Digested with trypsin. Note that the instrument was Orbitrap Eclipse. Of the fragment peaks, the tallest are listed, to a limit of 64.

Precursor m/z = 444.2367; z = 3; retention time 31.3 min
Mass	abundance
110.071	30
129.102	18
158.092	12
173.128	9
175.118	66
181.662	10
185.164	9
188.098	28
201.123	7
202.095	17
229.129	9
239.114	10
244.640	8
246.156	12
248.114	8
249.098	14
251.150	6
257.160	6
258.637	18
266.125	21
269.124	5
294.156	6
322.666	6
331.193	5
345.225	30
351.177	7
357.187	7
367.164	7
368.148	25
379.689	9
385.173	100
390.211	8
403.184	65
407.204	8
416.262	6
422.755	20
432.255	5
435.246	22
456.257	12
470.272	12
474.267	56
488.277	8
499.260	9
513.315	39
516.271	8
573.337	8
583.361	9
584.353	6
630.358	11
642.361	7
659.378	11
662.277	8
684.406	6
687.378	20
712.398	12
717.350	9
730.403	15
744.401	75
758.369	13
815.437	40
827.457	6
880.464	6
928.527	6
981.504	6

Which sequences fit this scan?
HQHLAGGGVEVAR
P(correct): 99%

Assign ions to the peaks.
immonium H at 110.071; y1-NH3 at 158.092; y1 at 175.118; b3(2+) at 202.095; y2-NH3 at 229.129; y2 at 246.156; b2-H2O at 248.114; b2-NH3 at 249.098; HL internal at 251.150; b4(2+) at 258.637; b2 at 266.125; b5(2+) at 294.156; b6(2+) at 322.666; y3 at 345.225; b7(2+) at 351.177; b8(2+) at 379.689; b3-H2O at 385.173; b3 at 403.184; y4-H2O at 456.257; y4 at 474.267; b4 at 516.271; y5 at 573.337; y6 at 630.358; y7 at 687.378; y8 at 744.401; b8 at 758.369; y9 at 815.437; y10 at 928.527
Likely interfering peptide: RAELIER, 2+, precursor 443.76. Ions: b3 at 357.187; b4 at 470.272; b5 at 583.361; b6 at 712.398